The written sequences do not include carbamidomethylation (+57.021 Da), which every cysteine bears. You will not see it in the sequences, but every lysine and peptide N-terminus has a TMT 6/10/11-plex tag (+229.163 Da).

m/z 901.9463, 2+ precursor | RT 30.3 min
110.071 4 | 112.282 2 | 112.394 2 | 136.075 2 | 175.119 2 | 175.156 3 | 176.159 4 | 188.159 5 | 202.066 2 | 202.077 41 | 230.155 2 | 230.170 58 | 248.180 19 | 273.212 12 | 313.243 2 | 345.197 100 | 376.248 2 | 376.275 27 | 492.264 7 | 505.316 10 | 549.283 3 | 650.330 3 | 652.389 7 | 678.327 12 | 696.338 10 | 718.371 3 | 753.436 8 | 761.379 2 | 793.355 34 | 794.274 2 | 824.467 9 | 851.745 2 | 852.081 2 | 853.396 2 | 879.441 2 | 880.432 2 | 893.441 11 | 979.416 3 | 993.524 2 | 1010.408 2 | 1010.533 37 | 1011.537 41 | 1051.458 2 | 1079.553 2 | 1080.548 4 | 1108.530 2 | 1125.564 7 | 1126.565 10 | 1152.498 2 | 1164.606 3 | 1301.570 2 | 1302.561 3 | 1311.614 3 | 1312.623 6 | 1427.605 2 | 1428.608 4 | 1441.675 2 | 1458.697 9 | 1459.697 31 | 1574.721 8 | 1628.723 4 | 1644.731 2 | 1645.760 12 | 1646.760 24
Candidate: N(+0.98)FGEN(+0.98)GEATFEK
Match probability: 0.99
Alternative assignments: nothing close
PTMs: deamidation on N1 and deamidation on N5 | Calculated monoisotopic mass: 1801.8776 Da | Precursor error: +0.2 ppm | Matched intensity: 61% | Precursor neutral mass: 1801.878 Da | Order not shown by the fragments: G6-E7
Peak assignments: 376.275 [y1] | 505.316 [y2] | 652.389 [y3] | 753.436 [y4] | 824.467 [y5] | 1010.533 [y7] | 1125.564 [y8] | 1311.614 [y10] | 1458.697 [y11] | 345.197 [b1] | 492.264 [b2] | 549.283 [b3] | 678.327 [b4] | 793.355 [b5] | 979.416 [b7] | 1427.605 [b11] | 993.524 [y7-NH3] | 1108.530 [y8-NH3] | 1441.675 [y11-NH3] | 650.330 [a4] | 893.441 [precursor-NH3^2] | 230.170 [whole tag] | 1011.537 [y7 isotope] | 1428.608 [b11 isotope]

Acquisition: The biological source of the sample is Chryseobacterium sp. P567. Recorded for this sample: strain: WX1; material: cells; time: 24 h; medium: doxycycline degradation medium. The proteins were cleaved with trypsin. Fragment spectra were generated by HCD and measured on Orbitrap Exploris 480.